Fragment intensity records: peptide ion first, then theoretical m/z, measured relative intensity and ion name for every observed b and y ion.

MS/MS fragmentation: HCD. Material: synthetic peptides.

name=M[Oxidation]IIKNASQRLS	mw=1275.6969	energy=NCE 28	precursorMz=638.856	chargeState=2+
#m/z|I|label
219.13|56|y2
261.13|655|b2
374.21|729|b3
375.24|104|y3
452.25|288|y8 2+
503.29|106|y4
508.80|662|y9 2+
529.79|197|b9 2+
565.34|94|y10 2+
586.33|403|b10 2+
590.33|229|y5
616.35|72|b5
661.36|287|y6
687.39|110|b6
775.41|1000|y7
903.50|931|y8
1016.58|620|y9

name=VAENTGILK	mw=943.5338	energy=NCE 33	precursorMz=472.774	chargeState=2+
#m/z|I|label
147.11|541|y1
171.11|785|b2
260.20|381|y2
430.30|170|y4
531.35|74|y5
645.39|413|y6
774.44|865|y7
845.47|1000|y8

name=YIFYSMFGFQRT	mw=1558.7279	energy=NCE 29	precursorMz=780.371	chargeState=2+
#m/z|I|label
120.07|109|y1
277.15|645|b2
424.22|240|b3
608.32|337|y5
755.38|495|y6
886.42|232|y7
973.46|781|y8
1136.52|503|y9
1283.59|1000|y10
1284.58|394|b10